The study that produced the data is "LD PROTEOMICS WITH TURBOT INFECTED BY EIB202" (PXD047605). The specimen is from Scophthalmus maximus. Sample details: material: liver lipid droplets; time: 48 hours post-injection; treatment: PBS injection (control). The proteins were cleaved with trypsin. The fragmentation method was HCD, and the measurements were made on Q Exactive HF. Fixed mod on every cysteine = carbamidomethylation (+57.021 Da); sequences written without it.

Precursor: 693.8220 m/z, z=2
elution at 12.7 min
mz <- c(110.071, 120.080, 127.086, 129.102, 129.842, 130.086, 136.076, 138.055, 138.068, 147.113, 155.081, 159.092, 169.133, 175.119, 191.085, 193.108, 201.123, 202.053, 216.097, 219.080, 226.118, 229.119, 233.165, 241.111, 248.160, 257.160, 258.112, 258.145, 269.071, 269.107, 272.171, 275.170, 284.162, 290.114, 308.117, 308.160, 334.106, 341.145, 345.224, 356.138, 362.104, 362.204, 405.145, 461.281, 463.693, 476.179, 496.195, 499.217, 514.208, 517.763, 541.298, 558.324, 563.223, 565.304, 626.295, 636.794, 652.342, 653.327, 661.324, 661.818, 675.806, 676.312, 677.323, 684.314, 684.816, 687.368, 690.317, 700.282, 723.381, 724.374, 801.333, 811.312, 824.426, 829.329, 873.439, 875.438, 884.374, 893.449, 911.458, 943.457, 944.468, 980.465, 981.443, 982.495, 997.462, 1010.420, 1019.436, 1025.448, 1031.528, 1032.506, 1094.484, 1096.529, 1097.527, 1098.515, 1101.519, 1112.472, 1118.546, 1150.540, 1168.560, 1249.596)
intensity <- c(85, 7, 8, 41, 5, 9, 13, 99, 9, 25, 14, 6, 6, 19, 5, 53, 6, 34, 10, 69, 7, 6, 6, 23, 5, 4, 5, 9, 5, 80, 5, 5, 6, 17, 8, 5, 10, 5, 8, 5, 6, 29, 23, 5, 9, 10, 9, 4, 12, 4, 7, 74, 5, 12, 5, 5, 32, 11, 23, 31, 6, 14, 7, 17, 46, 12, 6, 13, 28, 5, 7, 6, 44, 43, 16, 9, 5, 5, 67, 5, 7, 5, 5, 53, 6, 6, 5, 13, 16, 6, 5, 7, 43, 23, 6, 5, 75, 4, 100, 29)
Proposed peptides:
  HMSSAWEPVSQK	highly likely, 90%
Modifications: none
Calculated mass: 1385.6398 Da
Error: -7.4 ppm
Share of listed intensity explained: 40%
Bond coverage: 11 of 11
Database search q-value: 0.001
Protein match: Uncharacterized protein (F2P81_016557, A0A2U9AX55)
Identified fragments:
147.113	y1
275.170	y2
362.204	y3
558.324	y5
687.368	y6
873.439	y7
944.468	y8
1031.528	y9
1118.546	y10
1249.596	y11
269.107	b2
356.138	b3
514.208	b5
700.282	b6
829.329	b7
463.693	b8^2
1025.448	b9
1112.472	b10
129.102	y1-18
130.086	y1-17
257.160	y2-18
258.145	y2-17
541.298	y5-17
1101.519	y10-17
496.195	b5-18
811.312	b7-18
1094.484	b10-18
241.111	a2
801.333	a7
997.462	a9
684.816	precursor-18^2
284.162	int. PVS
110.071	immonium H
159.092	immonium W
Likely co-fragmented peptide: AM[Oxidation]ADASTASGYGIR [z=2] - y1 175.119, b2 219.080, b3 290.114, y3 345.224, b4 405.145, b5 476.179, y6 652.342, y7 723.381, y8 824.426, y9 911.458, y10 982.495, y11 1097.527, y12 1168.560